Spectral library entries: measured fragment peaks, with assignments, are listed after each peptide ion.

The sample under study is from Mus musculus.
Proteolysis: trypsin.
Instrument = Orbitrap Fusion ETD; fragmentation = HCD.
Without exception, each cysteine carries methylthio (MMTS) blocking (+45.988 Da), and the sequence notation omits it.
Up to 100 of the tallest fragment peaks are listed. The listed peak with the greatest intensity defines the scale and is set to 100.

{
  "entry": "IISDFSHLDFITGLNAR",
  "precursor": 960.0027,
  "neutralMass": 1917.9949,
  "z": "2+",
  "x": [120.08, 129.10, 131.12, 136.08, 173.57, 175.12, 199.18, 201.12, 217.08, 223.16, 225.10, 225.12, 227.18, 229.12, 234.15, 242.15, 246.16, 251.15, 316.15, 341.22, 343.17, 350.14, 360.20, 366.18, 372.17, 429.24, 435.23, 436.21, 453.22, 463.22, 470.26, 473.28, 530.31, 532.24, 546.24, 548.31, 556.22, 564.27, 574.23, 576.30, 600.28, 628.84, 631.35, 645.32, 651.30, 659.32, 663.34, 669.31, 672.36, 683.33, 687.31, 744.44, 745.89, 754.40, 764.38, 772.40, 782.38, 800.40, 802.34, 803.40, 837.92, 838.42, 846.92, 877.46, 885.48, 891.51, 903.46, 913.48, 933.79, 934.13, 934.49, 942.49, 949.42, 951.00, 989.51, 1006.53, 1028.51, 1032.54, 1035.53, 1062.49, 1119.62, 1134.60, 1147.59, 1175.58, 1221.63, 1256.68, 1258.67, 1288.66, 1325.70, 1326.70, 1336.66, 1343.71, 1447.73, 1449.74, 1490.77, 1578.79, 1605.80, 1674.84, 1677.85, 1692.84],
  "height": [6, 3, 5, 7, 11, 8, 27, 3, 3, 4, 6, 4, 16, 4, 3, 25, 3, 6, 5, 6, 4, 6, 7, 3, 3, 10, 3, 5, 3, 7, 5, 4, 22, 5, 5, 6, 5, 4, 7, 3, 6, 24, 39, 4, 16, 4, 5, 3, 9, 3, 11, 26, 13, 7, 11, 15, 11, 23, 5, 9, 5, 6, 38, 4, 7, 62, 12, 14, 3, 4, 16, 4, 3, 12, 4, 100, 17, 4, 23, 4, 85, 4, 5, 12, 10, 47, 4, 7, 4, 4, 13, 44, 3, 8, 11, 5, 5, 3, 6, 19],
  "annotation": ["imm F", "", "", "", "", "y1", "a2", "internal-IS", "", "internal-HL-28", "internal-SH", "", "b2", "internal-LD", "", "", "y2", "internal-HL", "internal-ISD", "", "y3-17", "internal-SDF", "y3", "internal-HLD", "internal-FSH", "b4", "", "", "", "internal-ISDF", "", "y4", "y5", "", "", "a5", "", "", "", "b5", "", "y11^2", "y6", "b6-18", "", "", "", "", "y12^2", "", "", "y7", "y13^2", "", "", "a7", "b7-18", "b7", "", "y14^2", "y15-18^2", "y15-18^2 isotope", "y15^2", "", "a8", "y8", "y16^2", "b8", "", "", "", "", "", "prec-18^2", "y9-17", "y9", "b9", "", "", "", "y10", "", "a10", "b10", "", "y11", "", "b11", "y12-18", "y12-18 isotope", "", "y12", "", "", "y13", "", "y14", "y15-18", "", "y15"]
}
Assignment confidence: 99%

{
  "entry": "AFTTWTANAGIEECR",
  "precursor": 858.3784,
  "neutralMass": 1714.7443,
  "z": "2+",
  "x": [120.08, 129.10, 130.07, 130.09, 136.08, 147.11, 159.09, 169.13, 171.11, 173.13, 173.58, 175.12, 183.15, 185.09, 185.16, 187.14, 191.12, 197.13, 199.18, 201.12, 211.14, 215.14, 216.10, 217.14, 219.11, 227.18, 228.14, 229.10, 229.12, 242.15, 243.13, 249.16, 260.20, 285.14, 288.20, 302.15, 318.18, 324.12, 342.21, 358.17, 378.10, 403.20, 414.18, 453.16, 471.25, 497.29, 501.32, 535.29, 577.28, 582.21, 599.30, 629.40, 630.41, 716.89, 752.31, 759.39, 768.44, 823.36, 840.47, 841.46, 849.41, 856.43, 914.97, 915.48, 937.40, 950.48, 968.49, 1008.44, 1012.42, 1016.50, 1043.54, 1045.56, 1068.55, 1080.56, 1081.06, 1081.54, 1085.61, 1109.49, 1123.55, 1125.54, 1142.58, 1143.59, 1144.57, 1145.59, 1147.62, 1148.61, 1153.54, 1171.60, 1194.54, 1212.56, 1215.60, 1216.60, 1231.60, 1246.68, 1279.63, 1295.57, 1325.63, 1326.64, 1396.64, 1397.62],
  "height": [33, 28, 7, 12, 30, 23, 18, 7, 7, 10, 100, 39, 7, 13, 11, 13, 20, 10, 9, 22, 10, 10, 8, 7, 18, 8, 9, 8, 11, 8, 10, 7, 9, 15, 48, 8, 7, 7, 10, 8, 12, 9, 8, 7, 7, 8, 14, 7, 8, 8, 8, 22, 26, 12, 21, 7, 10, 19, 22, 30, 7, 7, 15, 13, 21, 7, 14, 35, 8, 16, 12, 14, 7, 12, 18, 8, 13, 70, 8, 8, 12, 19, 19, 22, 14, 12, 7, 12, 14, 9, 11, 13, 7, 7, 8, 26, 7, 9, 12, 8],
  "annotation": ["imm F", "", "", "", "", "", "imm W", "", "", "", "", "y1", "", "", "", "", "a2", "", "", "", "", "", "", "", "b2", "", "", "", "", "internal-AGI", "", "", "", "", "", "b3-18", "", "y2", "", "", "", "b4-18", "", "y3", "", "", "", "", "", "y4", "", "", "", "", "y6", "", "", "y7", "", "", "", "", "", "", "y8", "", "", "y9", "", "", "", "", "", "", "", "", "", "y10", "", "", "", "", "", "", "", "", "", "", "", "", "", "", "", "", "", "y11", "", "", "y12", ""]
}
Assignment confidence: 99%

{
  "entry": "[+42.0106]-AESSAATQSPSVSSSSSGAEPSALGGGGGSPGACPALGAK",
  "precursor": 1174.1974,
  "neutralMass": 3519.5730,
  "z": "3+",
  "x": [129.10, 130.51, 130.62, 138.06, 147.11, 173.58, 204.09, 243.10, 256.13, 275.17, 287.14, 312.12, 317.15, 330.13, 341.22, 381.14, 388.26, 398.17, 399.16, 417.17, 470.19, 479.23, 485.31, 488.20, 497.24, 498.25, 504.33, 556.35, 559.24, 642.29, 660.29, 678.27, 705.35, 706.34, 710.32, 723.35, 741.35, 743.90, 744.40, 770.35, 776.37, 777.36, 785.36, 824.87, 829.38, 833.42, 835.92, 836.42, 847.38, 857.37, 875.39, 898.43, 899.41, 916.44, 930.47, 945.06, 948.43, 953.47, 962.41, 976.44, 992.42, 1017.50, 1028.47, 1029.50, 1043.45, 1061.44, 1063.47, 1074.52, 1075.47, 1094.55, 1110.61, 1115.49, 1128.52, 1130.57, 1131.57, 1139.49, 1141.56, 1146.53, 1156.54, 1158.58, 1159.63, 1163.29, 1165.09, 1165.61, 1168.31, 1168.61, 1169.26, 1188.57, 1245.59, 1246.57, 1302.62, 1324.64, 1365.74, 1415.71, 1452.30, 1452.76, 1486.78, 1499.84, 1524.73, 1670.83],
  "height": [9, 8, 9, 11, 10, 48, 8, 14, 11, 19, 8, 9, 9, 15, 7, 38, 12, 19, 41, 11, 86, 8, 8, 30, 14, 15, 8, 47, 46, 13, 24, 8, 26, 9, 14, 9, 9, 31, 37, 9, 9, 9, 8, 8, 7, 14, 20, 24, 7, 9, 31, 13, 7, 13, 100, 8, 7, 9, 9, 17, 10, 20, 8, 8, 14, 26, 14, 14, 30, 8, 9, 10, 13, 10, 23, 12, 7, 31, 54, 9, 12, 8, 13, 27, 8, 24, 10, 18, 27, 10, 64, 9, 18, 21, 10, 9, 29, 7, 7, 39],
  "annotation": ["y1-18", "", "", "", "y1", "", "", "b2", "internal-PSA", "y3", "", "b3-18", "internal-TQS", "b3", "", "", "y4", "", "b4-18", "b4", "b5-18", "", "", "b5", "", "", "", "y6", "b6", "b7-18", "b7", "", "y7", "", "", "", "", "", "", "b8-18", "y8", "", "", "", "", "y9", "y20^2", "y20^2 isotope", "", "b9-18", "b9", "", "", "", "y10", "", "", "", "", "", "", "y11", "", "", "", "", "", "y12", "", "", "", "", "", "", "", "", "", "", "", "", "", "", "", "", "", "", "", "y14", "y15", "", "y16", "", "", "y17", "", "", "", "", "", "y20"]
}
Assignment confidence: 99%

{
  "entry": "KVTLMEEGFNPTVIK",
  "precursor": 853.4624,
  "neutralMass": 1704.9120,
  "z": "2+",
  "x": [120.08, 124.46, 129.09, 129.10, 129.35, 130.09, 136.08, 139.53, 147.11, 173.57, 173.59, 174.80, 175.12, 181.10, 183.15, 199.11, 226.12, 228.17, 244.13, 260.20, 261.09, 261.16, 329.22, 338.21, 360.23, 370.21, 409.28, 414.31, 417.25, 437.28, 442.30, 494.30, 497.34, 516.31, 545.35, 557.37, 573.35, 575.29, 593.37, 624.32, 629.40, 656.82, 665.33, 665.82, 671.41, 789.39, 818.48, 831.43, 836.50, 844.46, 845.44, 875.50, 1004.54, 1035.52, 1133.59, 1149.56, 1264.63, 1330.67, 1347.65, 1377.71, 1428.74, 1446.75, 1447.75, 1478.76, 1577.84, 1578.86],
  "height": [8, 5, 7, 95, 6, 8, 6, 6, 35, 44, 18, 6, 11, 12, 8, 10, 9, 14, 10, 31, 10, 62, 14, 28, 11, 8, 11, 12, 59, 29, 8, 100, 8, 51, 9, 62, 11, 8, 18, 8, 15, 10, 18, 16, 14, 56, 9, 16, 13, 18, 8, 33, 31, 19, 53, 51, 66, 10, 12, 29, 9, 10, 10, 63, 9, 11],
  "annotation": ["imm F", "", "", "y1-18", "", "y1-17", "", "", "y1", "", "", "", "", "internal-PT-18", "", "internal-PT", "", "b2", "", "y2", "internal-ME", "", "b3", "", "", "", "", "a4", "", "", "b4", "", "", "", "a5", "y5", "b5", "b10^2", "", "", "", "", "b12-18^2", "b12-17^2", "y6", "", "y7", "b7", "", "prec-18^2", "", "y8", "y9", "b9", "y10", "b10", "y11", "", "b12", "y12", "b13-18", "b13", "b13 isotope", "y13", "y14", ""]
}
Assignment confidence: 99%